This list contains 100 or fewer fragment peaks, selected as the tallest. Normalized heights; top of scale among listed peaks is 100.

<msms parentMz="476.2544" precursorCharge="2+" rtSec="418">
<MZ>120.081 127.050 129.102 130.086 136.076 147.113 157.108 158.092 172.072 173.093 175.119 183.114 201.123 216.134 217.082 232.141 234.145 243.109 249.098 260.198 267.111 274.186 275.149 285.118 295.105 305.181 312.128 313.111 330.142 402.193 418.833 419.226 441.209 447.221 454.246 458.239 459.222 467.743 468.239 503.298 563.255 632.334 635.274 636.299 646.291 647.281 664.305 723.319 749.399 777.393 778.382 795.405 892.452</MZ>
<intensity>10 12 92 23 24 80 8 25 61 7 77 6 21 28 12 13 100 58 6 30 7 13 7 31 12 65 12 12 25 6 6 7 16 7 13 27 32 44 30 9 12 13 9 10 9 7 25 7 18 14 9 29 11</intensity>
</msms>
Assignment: RYENTLR, 99%
Monoisotopic mass: 950.4934 Da; Bonds covered: 6 of 6; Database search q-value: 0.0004; Neutral mass: 950.494 Da; Residues whose order the peaks leave open: none
Peak assignments: 175.12 [y(1)], 467.74 [precursor-NH3++], 795.41 [y(6)], 664.31 [b(5)], 158.09 [y(1)-NH3], 136.08 [immonium Y], 749.40 [a(6)], 777.39 [b(6)], 632.33 [y(5)], 563.26 [b(4)], 778.38 [y(6)-NH3], 646.29 [b(5)-H2O], 503.30 [y(4)], 157.11 [y(1)-H2O], 647.28 [b(5)-NH3]

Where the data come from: The material is from Arabidopsis thaliana. Cleaved with trypsin. Recorded with HCD fragmentation (instrument: Orbitrap Exploris 480).